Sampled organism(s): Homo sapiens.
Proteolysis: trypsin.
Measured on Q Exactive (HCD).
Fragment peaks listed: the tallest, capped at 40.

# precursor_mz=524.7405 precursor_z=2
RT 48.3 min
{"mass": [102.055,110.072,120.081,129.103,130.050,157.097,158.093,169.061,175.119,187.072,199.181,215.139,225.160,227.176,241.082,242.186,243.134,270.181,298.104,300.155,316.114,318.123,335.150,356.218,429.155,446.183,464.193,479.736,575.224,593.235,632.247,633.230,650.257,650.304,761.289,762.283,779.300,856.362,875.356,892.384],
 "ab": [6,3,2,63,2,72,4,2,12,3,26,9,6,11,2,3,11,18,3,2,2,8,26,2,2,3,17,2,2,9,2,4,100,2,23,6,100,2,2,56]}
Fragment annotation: y1 (175.119), y2 (335.150), y3 (464.193), y4 (593.235), y5 (650.257), y6 (779.300), y7 (892.384), b1 (157.097), b2 (270.181), y1-NH3 (158.093), y2-NH3 (318.123), y3-H2O (446.183), y4-H2O (575.224), y5-H2O (632.247), y5-NH3 (633.230), y6-H2O (761.289), y7-NH3 (875.356), a1 (129.103), a2 (242.186), int. EG-H2O (169.061), int. EG (187.072), int. LE-CO (215.139), int. LE (243.134), int. EGE-H2O (298.104), int. LEG (300.155), int. EGE (316.114), Imm-E (102.055)
Possible identities:
* [Carbamyl]-LLEGEEC[Carbamidomethyl]R [0.90]
Mods: carbamylation on the N-terminus and carbamidomethylation on C7 | Formula: C41H69N13O17S | Calculated mass: 1047.4655 Da | Precursor mass error: +0.9 ppm | Intensity explained: 89% | Bond coverage: 7 of 7 | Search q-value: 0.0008 | Residues the ladder does not order: none